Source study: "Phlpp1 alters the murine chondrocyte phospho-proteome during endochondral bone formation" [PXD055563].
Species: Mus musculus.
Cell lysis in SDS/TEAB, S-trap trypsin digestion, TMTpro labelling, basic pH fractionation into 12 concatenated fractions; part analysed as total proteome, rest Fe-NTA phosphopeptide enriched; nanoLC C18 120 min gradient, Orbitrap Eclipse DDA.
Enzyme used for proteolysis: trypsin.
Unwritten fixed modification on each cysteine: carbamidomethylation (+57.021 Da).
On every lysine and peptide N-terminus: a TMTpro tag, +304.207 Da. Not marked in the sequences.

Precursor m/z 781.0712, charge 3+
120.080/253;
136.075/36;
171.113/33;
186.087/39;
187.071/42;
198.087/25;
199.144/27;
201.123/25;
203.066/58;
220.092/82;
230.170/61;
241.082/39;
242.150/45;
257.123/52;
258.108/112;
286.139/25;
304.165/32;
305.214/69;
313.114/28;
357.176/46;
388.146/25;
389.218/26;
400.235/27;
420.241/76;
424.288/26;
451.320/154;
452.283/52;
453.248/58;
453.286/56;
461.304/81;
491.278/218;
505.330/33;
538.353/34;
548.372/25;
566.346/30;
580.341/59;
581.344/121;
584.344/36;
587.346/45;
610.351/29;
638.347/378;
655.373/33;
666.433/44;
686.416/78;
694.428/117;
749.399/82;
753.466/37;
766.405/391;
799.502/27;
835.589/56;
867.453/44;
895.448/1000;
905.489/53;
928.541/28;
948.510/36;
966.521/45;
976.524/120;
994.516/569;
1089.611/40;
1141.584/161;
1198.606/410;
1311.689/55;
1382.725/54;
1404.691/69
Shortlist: {"DAFQEVFGLAVVVGEAGQSN": "99%"}
Calculated monoisotopic mass: 2340.1922 Da
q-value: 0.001
Observed mass: 2340.192 Da
Termini: one end was not made by the enzyme
Order not fixed by the main ion series: V11-Q18, S19-N20
Fragment assignments:
mz,ion
120.080,immonium F
171.113,internal GL
186.087,internal GQ
187.071,internal GE
199.144,internal VV
203.066,y2-NH3
220.092,y2
242.150,internal GLA
257.123,internal AGQ
258.108,internal QE
286.139,internal VGE
304.165,internal VFG
305.214,intact tag
357.176,internal QEV
388.146,y4-NH3
389.218,internal FGLA
420.241,b1
491.278,b2
610.351,a3
638.347,b3
766.405,b4
867.453,a5
895.448,b5
966.521,a6
994.516,b6
1141.584,b7
1198.606,b8
1311.689,b9
1382.725,b10